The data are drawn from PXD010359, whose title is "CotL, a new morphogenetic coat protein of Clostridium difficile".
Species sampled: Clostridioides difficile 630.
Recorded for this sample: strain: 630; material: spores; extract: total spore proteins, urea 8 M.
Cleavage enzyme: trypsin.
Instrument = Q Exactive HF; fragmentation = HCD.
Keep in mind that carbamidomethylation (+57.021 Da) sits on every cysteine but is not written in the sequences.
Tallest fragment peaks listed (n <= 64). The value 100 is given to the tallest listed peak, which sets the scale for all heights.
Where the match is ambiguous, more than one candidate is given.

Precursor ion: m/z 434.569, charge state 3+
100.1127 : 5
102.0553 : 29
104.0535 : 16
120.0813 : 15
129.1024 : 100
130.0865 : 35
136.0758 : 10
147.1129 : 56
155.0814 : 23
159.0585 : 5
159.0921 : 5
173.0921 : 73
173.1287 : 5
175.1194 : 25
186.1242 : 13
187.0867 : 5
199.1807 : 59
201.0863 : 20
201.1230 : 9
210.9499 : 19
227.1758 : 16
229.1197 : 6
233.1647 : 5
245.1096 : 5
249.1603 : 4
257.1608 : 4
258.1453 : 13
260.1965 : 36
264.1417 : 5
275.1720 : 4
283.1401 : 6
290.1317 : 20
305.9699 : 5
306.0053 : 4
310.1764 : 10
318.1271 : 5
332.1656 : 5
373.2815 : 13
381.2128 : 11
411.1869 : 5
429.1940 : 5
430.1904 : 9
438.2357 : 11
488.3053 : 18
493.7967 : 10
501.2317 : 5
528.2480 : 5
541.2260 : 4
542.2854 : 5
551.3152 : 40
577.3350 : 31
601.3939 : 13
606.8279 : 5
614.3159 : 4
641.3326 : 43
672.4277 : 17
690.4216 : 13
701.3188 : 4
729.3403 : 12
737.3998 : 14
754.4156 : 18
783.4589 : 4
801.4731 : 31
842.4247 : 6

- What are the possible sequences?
  AEDGKEALDILK, probability 0.99

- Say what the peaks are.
  102.0553 immonium E, 129.1024 y1-H2O, 130.0865 y1-NH3, 147.1129 y1, 173.0921 a2, 201.0863 b2, 260.1965 y2, 373.2815 y3, 430.1904 internal EDGK, 488.3053 y4, 493.7967 y9++, 501.2317 b5, 551.3152 y10++, 601.3939 y5, 606.8279 y11-H2O++, 672.4277 y6, 701.3188 b7, 783.4589 y7-H2O, 801.4731 y7

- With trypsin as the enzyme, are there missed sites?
  The count is 1, after K5.